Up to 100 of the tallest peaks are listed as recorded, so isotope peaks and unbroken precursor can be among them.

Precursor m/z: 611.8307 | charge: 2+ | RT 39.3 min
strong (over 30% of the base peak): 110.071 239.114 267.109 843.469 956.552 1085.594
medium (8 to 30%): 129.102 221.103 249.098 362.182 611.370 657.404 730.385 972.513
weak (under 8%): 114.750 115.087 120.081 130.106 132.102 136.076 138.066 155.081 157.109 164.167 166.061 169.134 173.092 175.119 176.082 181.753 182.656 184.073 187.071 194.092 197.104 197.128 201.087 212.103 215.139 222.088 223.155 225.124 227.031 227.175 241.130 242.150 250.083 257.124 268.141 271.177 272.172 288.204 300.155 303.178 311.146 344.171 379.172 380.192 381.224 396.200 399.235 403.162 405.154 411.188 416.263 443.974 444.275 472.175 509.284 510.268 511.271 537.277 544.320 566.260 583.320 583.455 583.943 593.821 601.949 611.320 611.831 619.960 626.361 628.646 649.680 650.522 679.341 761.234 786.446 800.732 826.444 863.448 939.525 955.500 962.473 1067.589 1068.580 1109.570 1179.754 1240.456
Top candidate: HEIGELQQRL
Match probability: 99%
Other contenders: none close
Mods: none
Calculated monoisotopic mass: 1221.6466 Da
Intensity explained: 68%
Bond coverage: 9 of 9
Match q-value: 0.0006
Species: Homo sapiens
Precursor neutral mass: 1221.647 Da
Peak labels: 110.071: imm. H, 132.102: y_1, 187.071: GE internal, 239.114: a_2, 242.150: LQ internal, 249.098: b_2-H2O, 257.124: QQ internal, 267.109: b_2, 271.177: y_2-NH3, 288.204: y_2, 300.155: EIG internal, 362.182: b_3-H2O, 380.192: b_3, 399.235: y_3-NH3, 416.263: y_3, 537.277: b_9-H2O²⁺, 544.320: y_4, 566.260: b_5, 611.831: precursor²⁺, 657.404: y_5, 679.341: b_6, 786.446: y_6, 826.444: y_7-NH3, 843.469: y_7, 939.525: y_8-NH3, 956.552: y_8, 1067.589: y_9-H2O, 1085.594: y_9

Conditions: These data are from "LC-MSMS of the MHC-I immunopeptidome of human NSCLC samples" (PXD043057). The specimen is from Homo sapiens. Conditions of this sample: material: lung tumor tissue; clinical group: non-small cell lung carcinoma; extract: MHC class I immunoprecipitation (W6/32), eluted peptides. No digest: the peptides were measured without adding a protease. Instrument for these spectra: orbitrap.